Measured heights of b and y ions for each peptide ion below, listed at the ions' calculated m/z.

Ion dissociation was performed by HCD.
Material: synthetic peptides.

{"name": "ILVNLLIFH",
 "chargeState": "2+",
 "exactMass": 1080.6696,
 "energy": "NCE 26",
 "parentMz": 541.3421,
 "peak_list": [[156.08, 430, "y1"], [227.18, 710, "b2"], [303.15, 210, "y2"], [326.24, 100, "b3"], [416.23, 190, "y3"], [440.29, 120, "b4"], [484.80, 90, "y8 2+"], [529.31, 180, "y4"], [553.37, 100, "b5"], [642.40, 120, "y5"], [756.44, 450, "y6"], [855.51, 1000, "y7"], [968.59, 150, "y8"]]}

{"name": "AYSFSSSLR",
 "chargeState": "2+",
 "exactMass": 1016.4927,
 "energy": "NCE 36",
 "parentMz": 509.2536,
 "peak_list": [[175.12, 153, "y1"], [235.11, 275, "b2"], [288.20, 41, "y2"], [322.14, 82, "b3"], [375.24, 61, "y3"], [462.27, 173, "y4"], [549.30, 479, "y5"], [696.37, 296, "y6"], [783.40, 1000, "y7"], [946.46, 31, "y8"]]}

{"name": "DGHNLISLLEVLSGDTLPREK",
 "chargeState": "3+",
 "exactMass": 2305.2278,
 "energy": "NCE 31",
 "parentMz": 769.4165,
 "peak_list": [[147.11, 30, "y1"], [310.11, 170, "b3"], [369.18, 30, "b7 2+"], [372.22, 50, "y6 2+"], [424.16, 170, "b4"], [425.72, 150, "b8 2+"], [429.74, 20, "y7 2+"], [432.26, 30, "y3"], [458.25, 50, "y8 2+"], [482.27, 240, "b9 2+"], [501.76, 190, "y9 2+"], [529.31, 490, "y4"], [537.24, 250, "b5"], [546.79, 390, "b10 2+"], [558.31, 170, "y10 2+"], [596.32, 140, "b11 2+"], [607.84, 70, "y11 2+"], [642.39, 120, "y5"], [650.33, 290, "b6"], [652.86, 20, "b12 2+"], [672.36, 40, "y12 2+"], [696.38, 30, "b13 2+"], [728.90, 30, "y13 2+"], [737.36, 170, "b7"], [743.44, 350, "y6"], [785.45, 20, "y14 2+"], [828.96, 100, "y15 2+"], [850.44, 350, "b8"], [858.47, 160, "y7"], [885.50, 90, "y16 2+"], [915.49, 570, "y8"], [942.05, 60, "y17 2+"], [963.53, 250, "b9"], [999.07, 70, "y18 2+"], [1002.52, 1000, "y9"], [1092.57, 510, "b10"], [1115.61, 420, "y10"], [1191.64, 170, "b11"], [1214.67, 120, "y11"], [1304.72, 20, "b12"], [1343.72, 80, "y12"], [1456.80, 20, "y13"]]}

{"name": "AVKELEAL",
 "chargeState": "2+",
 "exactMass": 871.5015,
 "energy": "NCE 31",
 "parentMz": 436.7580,
 "peak_list": [[132.10, 1000, "y1"], [171.11, 130, "b2"], [203.14, 370, "y2"], [299.21, 80, "b3"], [428.25, 190, "b4"], [541.33, 160, "b5"], [670.38, 220, "b6"], [702.40, 270, "y6"], [741.41, 110, "b7"]]}

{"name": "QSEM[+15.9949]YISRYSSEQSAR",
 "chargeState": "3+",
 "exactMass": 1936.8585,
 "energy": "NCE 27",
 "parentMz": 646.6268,
 "peak_list": [[175.12, 50, "y1"], [216.10, 60, "b2"], [246.16, 20, "y2"], [333.19, 40, "y3"], [345.14, 10, "b3"], [461.25, 90, "y4"], [542.26, 140, "y9 2+"], [585.78, 1000, "y10 2+"], [590.29, 60, "y5"], [642.32, 650, "y11 2+"], [677.32, 210, "y6"], [723.85, 810, "y12 2+"], [764.35, 110, "y7"], [797.37, 230, "y13 2+"], [855.36, 40, "b7"], [861.89, 250, "y14 2+"], [905.41, 210, "y15 2+"], [927.42, 60, "y8"]]}

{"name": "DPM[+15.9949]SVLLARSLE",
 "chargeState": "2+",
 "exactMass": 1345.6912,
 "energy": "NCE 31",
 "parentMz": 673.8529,
 "peak_list": [[148.06, 50, "y1"], [213.09, 50, "b2"], [261.14, 20, "y2"], [360.12, 90, "b3"], [447.15, 150, "b4"], [504.28, 130, "y4"], [543.78, 50, "b10 2+"], [546.22, 90, "b5"], [575.31, 350, "y5"], [600.33, 20, "b11 2+"], [616.34, 230, "y11 2+"], [659.31, 100, "b6"], [688.40, 470, "y6"], [772.39, 50, "b7"], [801.48, 1000, "y7"], [843.43, 20, "b8"], [900.55, 240, "y8"], [987.58, 390, "y9"], [999.53, 20, "b9"], [1086.56, 30, "b10"], [1134.62, 80, "y10"]]}

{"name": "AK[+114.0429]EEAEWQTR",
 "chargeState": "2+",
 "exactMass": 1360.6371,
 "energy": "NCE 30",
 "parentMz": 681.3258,
 "peak_list": [[175.12, 50, "y1"], [276.17, 70, "y2"], [314.18, 170, "b2"], [404.23, 90, "y3"], [443.22, 120, "b3"], [572.27, 60, "b4"], [590.30, 210, "y4"], [643.30, 20, "b5"], [645.81, 180, "y9 2+"], [719.35, 180, "y5"], [772.35, 30, "b6"], [790.38, 270, "y6"], [919.43, 380, "y7"], [958.43, 30, "b7"], [1048.47, 1000, "y8"], [1086.49, 20, "b8"]]}

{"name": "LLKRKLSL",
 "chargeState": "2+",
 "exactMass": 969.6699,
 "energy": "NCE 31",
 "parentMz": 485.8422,
 "peak_list": [[132.10, 110, "y1"], [219.13, 220, "y2"], [227.18, 130, "b2"], [372.76, 250, "y6 2+"], [376.78, 250, "b6 2+"], [420.29, 280, "b7 2+"], [429.30, 1000, "y7 2+"], [616.41, 100, "y5"], [639.47, 220, "b5"], [744.51, 800, "y6"], [752.55, 190, "b6"], [857.59, 300, "y7"]]}

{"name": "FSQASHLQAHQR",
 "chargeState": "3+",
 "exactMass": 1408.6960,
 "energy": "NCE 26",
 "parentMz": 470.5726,
 "peak_list": [[175.12, 40, "y1"], [235.11, 140, "b2"], [303.18, 40, "y2"], [329.65, 20, "b6 2+"], [363.17, 20, "b3"], [376.71, 40, "y6 2+"], [434.20, 10, "b4"], [440.24, 60, "y3"], [445.24, 90, "y7 2+"], [488.76, 170, "y8 2+"], [511.27, 80, "y4"], [524.28, 450, "y9 2+"], [588.31, 410, "y10 2+"], [631.82, 1000, "y11 2+"], [639.33, 130, "y5"], [752.42, 80, "y6"], [889.48, 40, "y7"], [976.51, 20, "y8"], [1047.54, 30, "y9"]]}

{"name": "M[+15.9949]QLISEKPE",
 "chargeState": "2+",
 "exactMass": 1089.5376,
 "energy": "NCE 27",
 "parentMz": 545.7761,
 "peak_list": [[148.06, 20, "y1"], [245.11, 680, "y2"], [276.10, 960, "b2"], [373.21, 170, "y3"], [389.19, 910, "b3"], [472.25, 50, "b8 2+"], [502.27, 370, "b4"], [589.28, 1000, "y5"], [702.37, 990, "y6"], [718.34, 70, "b6"], [815.45, 750, "y7"], [846.44, 70, "b7"], [943.49, 70, "b8"]]}

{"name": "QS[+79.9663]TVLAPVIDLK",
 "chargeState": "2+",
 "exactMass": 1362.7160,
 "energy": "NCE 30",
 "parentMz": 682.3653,
 "peak_list": [[147.11, 60, "y1"], [260.20, 160, "y2"], [296.06, 70, "b2"], [342.72, 20, "y6 2+"], [375.22, 120, "y3"], [397.11, 20, "b3"], [488.31, 80, "y4"], [496.18, 70, "b4"], [587.38, 20, "y5"], [609.26, 20, "b5"], [680.30, 20, "b6"], [684.43, 1000, "y6"], [755.47, 700, "y7"], [868.55, 700, "y8"], [967.62, 110, "y9"], [1068.67, 90, "y10"], [1235.66, 20, "y11"]]}

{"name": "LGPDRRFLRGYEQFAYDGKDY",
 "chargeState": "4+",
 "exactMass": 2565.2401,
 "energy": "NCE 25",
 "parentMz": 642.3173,
 "peak_list": [[182.08, 333, "y1"], [297.11, 333, "y2"], [482.22, 167, "y4"], [579.31, 167, "b14 3+"], [602.98, 500, "b15 3+"], [657.34, 167, "b16 3+"], [695.68, 1000, "b17 3+"], [714.69, 500, "b18 3+"], [728.69, 333, "y17 3+"], [757.39, 667, "b19 3+"]]}

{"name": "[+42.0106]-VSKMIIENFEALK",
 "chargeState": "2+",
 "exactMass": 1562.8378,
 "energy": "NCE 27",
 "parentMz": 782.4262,
 "peak_list": [[147.11, 260, "y1"], [229.12, 40, "b2"], [260.20, 170, "y2"], [331.23, 240, "y3"], [357.21, 220, "b3"], [488.25, 600, "b4"], [552.79, 60, "b9 2+"], [601.34, 560, "b5"], [607.34, 120, "y5"], [617.31, 90, "b10 2+"], [652.83, 70, "b11 2+"], [668.37, 390, "y11 2+"], [711.89, 870, "y12 2+"], [714.42, 260, "b6"], [721.39, 310, "y6"], [843.46, 120, "b7"], [850.43, 620, "y7"], [957.51, 60, "b8"], [963.51, 1000, "y8"], [1076.60, 960, "y9"], [1104.58, 30, "b9"], [1207.64, 940, "y10"], [1233.62, 70, "b10"], [1304.66, 110, "b11"], [1335.73, 50, "y11"], [1417.74, 70, "b12"]]}

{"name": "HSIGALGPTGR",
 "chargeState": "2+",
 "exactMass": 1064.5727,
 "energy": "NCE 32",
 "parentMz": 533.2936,
 "peak_list": [[175.12, 190, "y1"], [225.10, 750, "b2"], [290.17, 120, "b6 2+"], [338.18, 90, "b3"], [395.20, 50, "b4"], [430.24, 120, "y4"], [466.24, 70, "b5"], [487.26, 270, "y5"], [579.32, 50, "b6"], [600.35, 190, "y6"], [636.35, 30, "b7"], [728.40, 780, "y8"], [841.49, 900, "y9"], [928.52, 1000, "y10"]]}